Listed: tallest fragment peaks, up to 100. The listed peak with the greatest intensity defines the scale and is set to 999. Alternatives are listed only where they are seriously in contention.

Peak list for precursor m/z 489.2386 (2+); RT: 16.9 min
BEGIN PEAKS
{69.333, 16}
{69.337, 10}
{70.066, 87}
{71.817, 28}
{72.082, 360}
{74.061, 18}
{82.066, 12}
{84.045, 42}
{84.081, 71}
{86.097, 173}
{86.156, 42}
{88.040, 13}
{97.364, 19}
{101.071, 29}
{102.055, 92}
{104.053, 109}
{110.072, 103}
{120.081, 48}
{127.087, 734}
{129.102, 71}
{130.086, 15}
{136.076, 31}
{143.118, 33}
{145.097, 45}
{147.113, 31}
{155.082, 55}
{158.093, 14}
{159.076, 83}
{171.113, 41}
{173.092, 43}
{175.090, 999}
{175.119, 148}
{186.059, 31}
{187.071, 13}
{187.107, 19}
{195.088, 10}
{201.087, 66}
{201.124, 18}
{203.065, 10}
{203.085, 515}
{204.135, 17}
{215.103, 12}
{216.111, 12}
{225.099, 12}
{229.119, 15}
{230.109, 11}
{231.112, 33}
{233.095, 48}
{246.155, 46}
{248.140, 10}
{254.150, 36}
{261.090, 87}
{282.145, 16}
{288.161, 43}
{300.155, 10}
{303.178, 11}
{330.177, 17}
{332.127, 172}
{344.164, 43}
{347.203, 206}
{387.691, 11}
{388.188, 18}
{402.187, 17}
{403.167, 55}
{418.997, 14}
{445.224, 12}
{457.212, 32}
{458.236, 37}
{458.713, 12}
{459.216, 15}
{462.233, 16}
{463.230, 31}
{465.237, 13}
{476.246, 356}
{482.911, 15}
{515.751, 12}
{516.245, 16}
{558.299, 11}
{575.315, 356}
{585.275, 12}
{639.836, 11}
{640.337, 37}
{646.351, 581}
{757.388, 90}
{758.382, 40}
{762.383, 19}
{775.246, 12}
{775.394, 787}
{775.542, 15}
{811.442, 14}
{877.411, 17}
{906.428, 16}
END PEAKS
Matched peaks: y1 = 175.12 | y2 = 246.16 | y3 = 347.20 | y4 = 476.25 | y5 = 575.32 | y5^2 = 288.16 | y6 = 646.35 | y7 = 775.39 | y8 = 906.43 | b2 = 203.09 | b3 = 332.13 | b4 = 403.17 | y1-NH3 = 158.09 | y3-NH3 = 330.18 | y4-H2O = 458.24 | y4-NH3 = 459.22 | y7-H2O = 757.39 | a2 = 175.09 | int(AV-CO) = 143.12 | int(TA-CO) = 145.10 | int(TA-H2O) = 155.08 | int(AV) = 171.11 | int(TA) = 173.09 | int(EA) = 201.09 | int(VE-CO) = 201.12 | int(VE) = 229.12 | int(ME-CO) = 233.10 | int(ME) = 261.09 | int(EAV-H2O) = 282.15 | int(EAV) = 300.16 | imm. V = 72.08 | imm. T = 74.06 | imm. E-H2O = 84.05 | imm. E = 102.06 | imm. M = 104.05
Potential peptides: {"AMEAVETAR": "confident"}
Molecular formula: C39H68N12O15S; Calculated mass: 976.4648 Da; Backbone bonds with an ion: 8 of 8; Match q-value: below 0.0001; Source protein: L-aspartate--glyoxylate aminotransferase (bhcA, A1B8Z3); Taxon: Paracoccus denitrificans; Precursor neutral mass: 976.463 Da

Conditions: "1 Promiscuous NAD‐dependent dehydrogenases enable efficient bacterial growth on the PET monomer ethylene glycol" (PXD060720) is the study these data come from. The material is from Paracoccus denitrificans SD1. Digest: trypsin. Tandem mass spectra were obtained on Orbitrap Exploris 480 by means of HCD fragmentation.